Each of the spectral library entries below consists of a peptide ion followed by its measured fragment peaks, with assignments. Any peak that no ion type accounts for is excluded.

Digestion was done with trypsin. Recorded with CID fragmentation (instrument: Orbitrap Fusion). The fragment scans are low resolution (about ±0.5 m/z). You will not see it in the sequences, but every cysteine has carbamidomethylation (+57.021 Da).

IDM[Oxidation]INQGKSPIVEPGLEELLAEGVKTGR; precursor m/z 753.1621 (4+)
523.84 37 y15^3
550.81 6 b10^2
669.83 20 y19^3
731.28 10 b6
741.76 11 y21^3
785.20 100 y15^2
849.64 30 y16^2
899.25 26 y17^2
916.33 10 b8
917.38 6 b8 iso1
1003.52 11 b9
Reliability: near certain

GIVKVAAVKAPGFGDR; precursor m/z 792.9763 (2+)
398.39 11 b4
497.33 15 b5
568.46 22 b6
639.29 28 b7
648.38 48 y6
658.35 13 y13^2
719.44 100 y7
720.40 30 y7 iso1
738.46 44 b8
739.42 25 b8 iso1
764.61 9 y15^2
847.52 24 y8
866.45 18 b9
867.56 10 b9 iso1
919.75 13 b10-H2O
937.65 21 b10
946.45 26 y9
1017.53 42 y10
1018.64 11 y10 iso1
1088.58 37 y11
1089.68 26 y11 iso1
1187.66 15 y12
Reliability: near certain